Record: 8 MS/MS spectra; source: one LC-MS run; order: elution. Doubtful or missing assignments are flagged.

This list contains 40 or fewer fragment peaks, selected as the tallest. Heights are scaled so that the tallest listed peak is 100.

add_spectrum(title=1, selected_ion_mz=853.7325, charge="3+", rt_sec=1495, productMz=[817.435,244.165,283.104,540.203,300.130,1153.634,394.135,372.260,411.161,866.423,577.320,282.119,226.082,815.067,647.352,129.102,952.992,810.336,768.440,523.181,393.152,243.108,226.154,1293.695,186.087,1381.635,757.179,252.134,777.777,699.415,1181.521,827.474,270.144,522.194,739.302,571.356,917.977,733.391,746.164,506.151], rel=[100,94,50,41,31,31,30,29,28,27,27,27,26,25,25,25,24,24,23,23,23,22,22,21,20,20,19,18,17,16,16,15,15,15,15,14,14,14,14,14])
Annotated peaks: 244.17 -> y2, 372.26 -> y3, 571.36 -> y5, 699.42 -> y6, 827.47 -> y7, 1153.63 -> y10, 577.32 -> y10^2+, 866.42 -> y16^2+, 243.11 -> b2, 300.13 -> b3, 129.10 -> y1-H2O, 226.15 -> y2-H2O, 1293.70 -> y12-H3PO4, 647.35 -> y12-H3PO4^2+, 733.39 -> y14-H3PO4^2+, 817.44 -> y16-H3PO4^2+, 952.99 -> y19-H3PO4^2+, 226.08 -> b2-NH3, 282.12 -> b3-H2O, 283.10 -> b3-NH3, 411.16 -> b4-NH3, 540.20 -> b5-NH3, 739.30 -> b7-H2O, 810.34 -> b8-H2O, 186.09 -> int(GQ), 252.13 -> int(PAT-H2O), 270.14 -> int(PAT)
What it could be:
1) QNGQEAEAPATAAS[Phospho]PTQQQQAKPK	strong
Formula: C102H168N33O42P
Precursor mass error: -0.2 ppm

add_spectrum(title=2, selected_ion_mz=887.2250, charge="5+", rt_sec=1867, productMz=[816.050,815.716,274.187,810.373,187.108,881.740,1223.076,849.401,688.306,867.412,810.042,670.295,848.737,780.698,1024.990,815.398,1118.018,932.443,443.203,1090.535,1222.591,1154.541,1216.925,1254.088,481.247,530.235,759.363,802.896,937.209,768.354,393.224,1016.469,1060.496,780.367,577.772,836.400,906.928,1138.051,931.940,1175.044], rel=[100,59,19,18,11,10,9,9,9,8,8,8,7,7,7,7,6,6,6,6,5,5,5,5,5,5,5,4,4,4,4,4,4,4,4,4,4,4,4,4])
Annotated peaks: 274.19 -> y2, 1154.54 -> y9, 577.77 -> y9^2+, 867.41 -> y14^2+, 780.37 -> y19^3+, 1254.09 -> y21^2+, 836.40 -> y21^3+, 443.20 -> b4, 530.24 -> b5, 688.31 -> b7, 768.35 -> b16^2+, 1090.54 -> y9-CH4SO, 810.37 -> y13-NH3^2+, 670.30 -> b7-H2O, 780.70 -> y19^3+ M+1
What it could be:
1) ASFHSGTPPPFGGASHLYIPAPPHHHPHHHAPQQHQM[Oxidation]DVR as its M+1 isotope	strong
Formula: C199H280N64O52S

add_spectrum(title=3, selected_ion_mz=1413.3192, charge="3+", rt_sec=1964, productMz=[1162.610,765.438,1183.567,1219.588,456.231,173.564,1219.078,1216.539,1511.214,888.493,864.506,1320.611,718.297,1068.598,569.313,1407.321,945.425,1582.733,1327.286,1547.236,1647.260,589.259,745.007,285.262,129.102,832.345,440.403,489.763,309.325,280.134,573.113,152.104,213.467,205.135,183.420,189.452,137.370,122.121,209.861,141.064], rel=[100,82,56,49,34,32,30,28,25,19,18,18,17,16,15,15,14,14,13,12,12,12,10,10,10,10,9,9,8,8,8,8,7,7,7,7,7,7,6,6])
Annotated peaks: 456.23 -> y4, 569.31 -> y5, 765.44 -> y7, 864.51 -> y8, 1068.60 -> y10, 1183.57 -> y21^2+, 1219.08 -> y22^2+, 1511.21 -> y28^2+, 589.26 -> b6, 718.30 -> b7, 832.35 -> b8, 945.43 -> b9, 1216.54 -> b12, 1407.32 -> precursor-NH3^3+, 1219.59 -> y22^2+ M+1
What it could be:
1) GSDSNKENIEAAPGEVSDAPPTKQDDEEEEGFVPVISHGR as its M+1 isotope	strong
Formula: C177H274N50O71

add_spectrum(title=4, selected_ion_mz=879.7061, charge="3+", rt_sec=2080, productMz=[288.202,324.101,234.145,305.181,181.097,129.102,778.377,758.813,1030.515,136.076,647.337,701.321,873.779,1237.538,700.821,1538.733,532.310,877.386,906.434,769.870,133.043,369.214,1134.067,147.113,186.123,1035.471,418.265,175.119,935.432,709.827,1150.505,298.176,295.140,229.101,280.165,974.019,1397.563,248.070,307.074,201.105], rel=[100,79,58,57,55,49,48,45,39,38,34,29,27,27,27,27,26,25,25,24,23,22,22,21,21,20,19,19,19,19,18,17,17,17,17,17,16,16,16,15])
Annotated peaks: 147.11 -> y1, 234.15 -> y2, 305.18 -> y3, 418.27 -> y4, 532.31 -> y5, 647.34 -> y6, 778.38 -> y7, 906.43 -> y8, 1035.47 -> y9, 1150.51 -> y10, 1237.54 -> y11, 1397.56 -> y12, 324.10 -> b2, 129.10 -> y1-H2O, 248.07 -> int(SC[Carbamidomethyl]), 133.04 -> Imm-C(cam), 136.08 -> Imm-Y
What it could be:
1) YC[Carbamidomethyl]P[Oxidation]SIAAGGVSC[Carbamidomethyl]C[Carbamidomethyl]SDEQMDNLASK as its M+1 isotope	strong
Formula: C104H166N30O42S4

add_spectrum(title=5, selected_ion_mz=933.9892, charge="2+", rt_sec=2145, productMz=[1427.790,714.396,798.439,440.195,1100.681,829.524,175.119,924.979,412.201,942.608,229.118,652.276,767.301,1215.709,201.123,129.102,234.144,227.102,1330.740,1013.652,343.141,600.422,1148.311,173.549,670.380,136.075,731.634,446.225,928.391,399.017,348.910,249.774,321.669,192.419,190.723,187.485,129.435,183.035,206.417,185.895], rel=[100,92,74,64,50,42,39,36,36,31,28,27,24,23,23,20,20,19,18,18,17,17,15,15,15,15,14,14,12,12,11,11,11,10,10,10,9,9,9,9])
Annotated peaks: 175.12 -> y1, 600.42 -> y5, 829.52 -> y7, 942.61 -> y8, 1013.65 -> y9, 1100.68 -> y10, 1215.71 -> y11, 1330.74 -> y12, 1427.79 -> y13, 714.40 -> y13^2+, 798.44 -> y15^2+, 440.20 -> b4, 652.28 -> b6, 767.30 -> b7, 412.20 -> a4, 924.98 -> precursor-H2O^2+
What it could be:
1) C[Pyro-carbamidomethyl]KPAPDDSALTQALLKR	moderate

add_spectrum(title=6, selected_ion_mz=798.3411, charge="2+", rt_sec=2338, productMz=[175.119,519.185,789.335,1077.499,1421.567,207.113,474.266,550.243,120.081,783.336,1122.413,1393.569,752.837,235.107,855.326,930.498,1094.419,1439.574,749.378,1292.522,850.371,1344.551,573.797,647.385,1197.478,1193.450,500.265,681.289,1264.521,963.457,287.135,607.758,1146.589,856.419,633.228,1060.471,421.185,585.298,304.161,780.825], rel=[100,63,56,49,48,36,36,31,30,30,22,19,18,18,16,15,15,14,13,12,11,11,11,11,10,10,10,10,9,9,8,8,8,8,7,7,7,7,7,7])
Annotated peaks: 175.12 -> y1, 304.16 -> y2, 474.27 -> y4, 850.37 -> y7, 963.46 -> y8, 1077.50 -> y9, 607.76 -> y10^2+, 681.29 -> y11^2+, 235.11 -> b2, 519.19 -> b4, 633.23 -> b5, 1122.41 -> b9, 1193.45 -> b10, 1292.52 -> b11, 1421.57 -> b12, 287.14 -> y2-NH3, 585.30 -> y5-H2O, 1060.47 -> y9-NH3, 1197.48 -> y10-NH3, 1344.55 -> y11-NH3, 207.11 -> a2, 1094.42 -> a9, 1264.52 -> a11, 1393.57 -> a12, 789.34 -> precursor-H2O^2+, 120.08 -> Imm-F
What it could be:
1) SFFDNISC[Carbamidomethyl]EAVER, carrying a sodium ion in place of a proton (+21.982 Da) at an undetermined site	strong

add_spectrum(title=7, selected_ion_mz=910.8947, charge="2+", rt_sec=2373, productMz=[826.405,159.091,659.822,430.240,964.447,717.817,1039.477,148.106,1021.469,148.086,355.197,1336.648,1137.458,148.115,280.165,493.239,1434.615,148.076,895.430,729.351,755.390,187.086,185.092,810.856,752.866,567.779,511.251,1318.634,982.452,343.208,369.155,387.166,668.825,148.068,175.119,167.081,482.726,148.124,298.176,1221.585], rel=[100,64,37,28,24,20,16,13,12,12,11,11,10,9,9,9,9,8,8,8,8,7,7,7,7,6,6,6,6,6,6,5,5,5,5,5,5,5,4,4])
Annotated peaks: 175.12 -> y1, 343.21 -> y3, 430.24 -> y4, 729.35 -> y7, 826.41 -> y8, 1137.46 -> y11, 1434.62 -> y14, 717.82 -> y14^2+, 810.86 -> y15^2+, 387.17 -> b3, 895.43 -> y9-H3PO4, 982.45 -> y10-H3PO4, 1039.48 -> y11-H3PO4, 1336.65 -> y14-H3PO4, 668.83 -> y14-H3PO4^2+, 369.16 -> b3-H2O, 167.08 -> int(PS-H2O), 185.09 -> int(PS), 280.17 -> int(PSL-H2O), 298.18 -> int(PSL), 355.20 -> int(PSLG), 159.09 -> Imm-W
What it could be:
1) EAWPSLGSS[Phospho]PPSDSPAR	strong
2) EAWPSLGS[Phospho]SPPSDSPAR	very weak
Formula: C75H114N21O30P
Precursor mass error: -1.6 ppm

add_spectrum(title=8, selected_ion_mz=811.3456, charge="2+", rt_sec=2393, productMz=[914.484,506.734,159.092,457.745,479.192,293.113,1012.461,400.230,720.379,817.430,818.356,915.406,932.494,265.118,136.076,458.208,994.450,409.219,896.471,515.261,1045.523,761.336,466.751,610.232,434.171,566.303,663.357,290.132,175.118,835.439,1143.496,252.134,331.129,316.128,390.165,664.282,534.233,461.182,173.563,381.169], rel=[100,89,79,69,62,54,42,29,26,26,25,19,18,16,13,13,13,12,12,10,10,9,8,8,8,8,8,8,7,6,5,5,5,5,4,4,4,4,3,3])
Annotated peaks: 175.12 -> y1, 400.23 -> y3, 664.28 -> y5, 761.34 -> y6, 381.17 -> y6^2+, 818.36 -> y7, 915.41 -> y8, 458.21 -> y8^2+, 1012.46 -> y9, 506.73 -> y9^2+, 1143.50 -> y10, 293.11 -> b2, 479.19 -> b3, 610.23 -> b4, 566.30 -> y5-H3PO4, 663.36 -> y6-H3PO4, 720.38 -> y7-H3PO4, 817.43 -> y8-H3PO4, 409.22 -> y8-H3PO4^2+, 914.48 -> y9-H3PO4, 994.45 -> y9-H2O, 457.75 -> y9-H3PO4^2+, 1045.52 -> y10-H3PO4, 461.18 -> b3-H2O, 265.12 -> a2, 252.13 -> int(PPG), 316.13 -> int(EW), 136.08 -> Imm-Y, 159.09 -> Imm-W
What it could be:
1) YEWMPPGPPS[Phospho]PQR	very strong
Formula: C71H101N18O22PS
Precursor mass error: -1.8 ppm

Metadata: The proteins were cleaved with trypsin. What were the spectra measured on? Orbitrap Fusion.